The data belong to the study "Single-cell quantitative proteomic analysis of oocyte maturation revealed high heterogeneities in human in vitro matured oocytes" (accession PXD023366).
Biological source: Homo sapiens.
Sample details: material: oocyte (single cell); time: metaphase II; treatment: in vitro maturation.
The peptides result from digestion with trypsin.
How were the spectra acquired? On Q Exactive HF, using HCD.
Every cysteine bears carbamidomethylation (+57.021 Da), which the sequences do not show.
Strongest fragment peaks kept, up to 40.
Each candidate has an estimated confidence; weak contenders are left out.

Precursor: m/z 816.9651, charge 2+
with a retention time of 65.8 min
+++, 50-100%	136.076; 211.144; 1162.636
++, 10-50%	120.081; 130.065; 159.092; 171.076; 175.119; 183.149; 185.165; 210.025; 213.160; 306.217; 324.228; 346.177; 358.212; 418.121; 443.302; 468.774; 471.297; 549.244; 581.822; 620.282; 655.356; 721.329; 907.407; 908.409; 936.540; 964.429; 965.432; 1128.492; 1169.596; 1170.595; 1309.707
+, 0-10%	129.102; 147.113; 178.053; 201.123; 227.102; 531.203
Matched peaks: 175.12 y1; 936.54 y8; 468.77 y8(2+); 1162.64 y10; 581.82 y10(2+); 1309.71 y11; 655.36 y11(2+); 211.14 b2; 324.23 b3; 471.30 b4; 306.22 b3-H2O; 183.15 a2; 443.30 a4; 358.21 int PLF; 120.08 Imm-F
Leading candidate: LPLFPEPLHVFAPR (0.90)
PTMs: none | Elemental formula: C81H121N19O17 | Calculated monoisotopic mass: 1631.9188 Da | Intensity explained: 44% | Bonds covered: 5 of 13 | Neutral mass: 1631.916 Da | Order not shown by the fragments: L1-P2, P5-E6, P7-P13